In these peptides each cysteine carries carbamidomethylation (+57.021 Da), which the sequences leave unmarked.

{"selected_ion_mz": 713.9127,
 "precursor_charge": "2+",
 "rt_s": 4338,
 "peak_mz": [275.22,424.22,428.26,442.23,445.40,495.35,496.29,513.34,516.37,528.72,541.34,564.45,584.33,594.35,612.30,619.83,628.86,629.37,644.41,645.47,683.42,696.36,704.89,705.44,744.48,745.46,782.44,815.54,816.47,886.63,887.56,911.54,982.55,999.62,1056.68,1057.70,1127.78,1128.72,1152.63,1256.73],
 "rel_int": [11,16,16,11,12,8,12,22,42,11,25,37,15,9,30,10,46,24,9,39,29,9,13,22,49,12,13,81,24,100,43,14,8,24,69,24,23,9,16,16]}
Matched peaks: 275.22 -> y2 | 445.40 -> y4 | 516.37 -> y5 | 645.47 -> y6 | 744.48 -> y7 | 815.54 -> y8 | 886.63 -> y9 | 999.62 -> y10 | 1056.68 -> y11 | 1127.78 -> y12 | 564.45 -> y12(2+) | 1256.73 -> y13 | 628.86 -> y13(2+) | 428.26 -> b5 | 541.34 -> b6 | 612.30 -> b7 | 683.42 -> b8 | 782.44 -> b9 | 911.54 -> b10 | 982.55 -> b11 | 1152.63 -> b13 | 594.35 -> b7-H2O | 513.34 -> a6 | 584.33 -> a7 | 704.89 -> p-H2O(2+) | 745.46 -> y7 iso1 | 816.47 -> y8 iso1 | 887.56 -> y9 iso1 | 1057.70 -> y11 iso1 | 1128.72 -> y12 iso1
Interpretation: AVEAGLAAVEAGIKK - 99%
Modified residues: none | Formula: C63H111N17O20 | Calculated monoisotopic mass: 1425.8191 Da | Error: -5.8 ppm | From protein: GS catalytic domain-containing protein (AB1Y20_014018, A0AB34II45) | Protein positions: 630-644 | Observed mass: 1425.811 Da | Residues the ladder does not order: A1-V2, G12-I13

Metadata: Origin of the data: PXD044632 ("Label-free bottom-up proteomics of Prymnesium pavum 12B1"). Organism: Prymnesium parvum. Sample details: strain: 12B1; material: lyophilized cell pellet; extract: tryptic peptides (urea/SDS lysate). The digestion used trypsin. Instrument: Orbitrap Fusion (fragmentation by CID). The fragment scans are low resolution (about ±0.5 m/z).